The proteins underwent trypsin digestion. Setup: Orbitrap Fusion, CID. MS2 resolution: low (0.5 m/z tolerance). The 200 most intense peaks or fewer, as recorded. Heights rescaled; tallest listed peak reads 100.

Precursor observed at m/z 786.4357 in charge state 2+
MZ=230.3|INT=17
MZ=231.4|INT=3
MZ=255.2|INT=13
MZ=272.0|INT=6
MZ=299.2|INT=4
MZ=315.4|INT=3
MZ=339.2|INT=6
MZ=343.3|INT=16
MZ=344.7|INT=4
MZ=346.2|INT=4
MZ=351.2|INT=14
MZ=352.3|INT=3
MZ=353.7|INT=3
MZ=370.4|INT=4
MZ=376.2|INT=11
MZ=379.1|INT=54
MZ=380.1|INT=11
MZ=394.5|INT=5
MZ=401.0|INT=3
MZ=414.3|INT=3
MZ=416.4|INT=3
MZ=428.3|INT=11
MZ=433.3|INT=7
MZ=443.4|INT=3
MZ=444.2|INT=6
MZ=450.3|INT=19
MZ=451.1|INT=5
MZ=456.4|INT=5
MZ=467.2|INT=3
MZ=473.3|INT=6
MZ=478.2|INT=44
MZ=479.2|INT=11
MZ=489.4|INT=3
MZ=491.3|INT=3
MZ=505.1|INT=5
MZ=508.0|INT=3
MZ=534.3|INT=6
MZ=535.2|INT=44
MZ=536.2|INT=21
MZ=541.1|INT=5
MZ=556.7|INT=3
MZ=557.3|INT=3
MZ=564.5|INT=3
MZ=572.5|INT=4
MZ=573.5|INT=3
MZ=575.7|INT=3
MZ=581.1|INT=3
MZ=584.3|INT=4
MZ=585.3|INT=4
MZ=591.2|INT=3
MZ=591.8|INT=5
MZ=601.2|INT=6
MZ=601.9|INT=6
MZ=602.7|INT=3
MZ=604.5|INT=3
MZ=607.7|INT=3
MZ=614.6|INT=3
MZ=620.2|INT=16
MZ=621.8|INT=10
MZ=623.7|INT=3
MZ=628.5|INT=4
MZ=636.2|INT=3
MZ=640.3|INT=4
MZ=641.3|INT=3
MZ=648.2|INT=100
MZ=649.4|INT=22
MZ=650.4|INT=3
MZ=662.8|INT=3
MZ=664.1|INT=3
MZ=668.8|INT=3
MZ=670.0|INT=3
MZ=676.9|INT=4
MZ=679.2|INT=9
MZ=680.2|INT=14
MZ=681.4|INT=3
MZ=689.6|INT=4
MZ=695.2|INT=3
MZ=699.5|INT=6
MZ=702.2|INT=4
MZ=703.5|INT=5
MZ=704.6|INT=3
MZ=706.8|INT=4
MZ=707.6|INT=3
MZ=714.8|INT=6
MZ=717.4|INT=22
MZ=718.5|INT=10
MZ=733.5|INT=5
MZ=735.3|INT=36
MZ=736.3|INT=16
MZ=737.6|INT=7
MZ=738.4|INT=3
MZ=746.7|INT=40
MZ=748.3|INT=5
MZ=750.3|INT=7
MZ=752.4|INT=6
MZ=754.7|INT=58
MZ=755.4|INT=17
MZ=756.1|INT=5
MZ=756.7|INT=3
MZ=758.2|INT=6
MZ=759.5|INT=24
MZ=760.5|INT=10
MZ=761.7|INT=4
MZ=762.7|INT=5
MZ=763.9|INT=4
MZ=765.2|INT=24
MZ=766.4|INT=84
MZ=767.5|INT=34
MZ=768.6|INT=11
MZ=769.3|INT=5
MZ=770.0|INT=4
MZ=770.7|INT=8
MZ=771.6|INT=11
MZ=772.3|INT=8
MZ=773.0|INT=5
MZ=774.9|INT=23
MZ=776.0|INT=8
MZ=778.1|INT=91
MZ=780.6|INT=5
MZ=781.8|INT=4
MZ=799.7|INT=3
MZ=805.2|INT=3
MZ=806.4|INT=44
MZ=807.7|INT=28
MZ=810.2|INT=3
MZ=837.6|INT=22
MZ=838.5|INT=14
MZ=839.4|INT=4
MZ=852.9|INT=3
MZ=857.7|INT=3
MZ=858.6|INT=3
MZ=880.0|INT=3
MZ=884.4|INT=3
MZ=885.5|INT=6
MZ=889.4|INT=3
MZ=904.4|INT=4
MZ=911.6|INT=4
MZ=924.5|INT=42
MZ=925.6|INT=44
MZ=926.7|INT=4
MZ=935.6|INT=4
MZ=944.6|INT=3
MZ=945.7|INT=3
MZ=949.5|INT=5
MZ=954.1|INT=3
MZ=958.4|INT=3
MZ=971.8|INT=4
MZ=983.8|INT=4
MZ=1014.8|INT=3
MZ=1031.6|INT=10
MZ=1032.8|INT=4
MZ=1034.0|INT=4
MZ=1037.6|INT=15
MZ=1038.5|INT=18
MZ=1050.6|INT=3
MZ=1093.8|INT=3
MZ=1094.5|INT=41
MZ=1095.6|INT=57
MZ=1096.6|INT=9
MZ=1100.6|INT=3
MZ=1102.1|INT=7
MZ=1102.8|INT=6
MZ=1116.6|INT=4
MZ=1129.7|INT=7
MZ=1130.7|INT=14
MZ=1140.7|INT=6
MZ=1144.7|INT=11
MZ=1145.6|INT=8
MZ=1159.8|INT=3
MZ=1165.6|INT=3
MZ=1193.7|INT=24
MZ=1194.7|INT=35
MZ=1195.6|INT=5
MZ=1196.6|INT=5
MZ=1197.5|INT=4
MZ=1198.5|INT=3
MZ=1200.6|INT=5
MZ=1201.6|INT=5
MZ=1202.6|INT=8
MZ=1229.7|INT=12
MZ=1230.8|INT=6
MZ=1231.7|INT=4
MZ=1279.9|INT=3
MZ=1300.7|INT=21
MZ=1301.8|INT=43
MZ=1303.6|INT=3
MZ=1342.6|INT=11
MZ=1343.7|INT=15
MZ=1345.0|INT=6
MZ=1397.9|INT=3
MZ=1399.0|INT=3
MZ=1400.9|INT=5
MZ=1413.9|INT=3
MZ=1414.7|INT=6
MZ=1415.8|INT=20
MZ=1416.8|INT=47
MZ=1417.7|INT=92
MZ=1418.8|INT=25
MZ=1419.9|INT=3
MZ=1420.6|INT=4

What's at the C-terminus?
Residue: arginine (R).

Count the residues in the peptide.
The peptide is 13 residues long.

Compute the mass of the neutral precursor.
A neutral mass of 1570.857 Da follows from (m/z − 1.00728) × 2.

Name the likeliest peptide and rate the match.
* [TMT6plex]-C[Methylthio]VGLSAPQLGVPR (prob. 99%)

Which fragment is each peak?
272.0 → y2
351.2 → a1
379.1 → b1
380.1 → b1+i
428.3 → y4
450.3 → a2
478.2 → b2
479.2 → b2+i
535.2 → b3
648.2 → b4
649.4 → b4+i
717.4 → b5-18
718.5 → b5-18+i
735.3 → b5
736.3 → b5+i
766.4 → y7
767.5 → y7+i
806.4 → b6
837.6 → y8
838.5 → y8+i
924.5 → y9
1031.6 → b8
1037.6 → y10
1094.5 → y11
1193.7 → y12
1201.6 → b10
1300.7 → b11

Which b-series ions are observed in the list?
b1, b2, b3, b4, b5, b6, b8, b10 and b11.

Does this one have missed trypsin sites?
None were missed.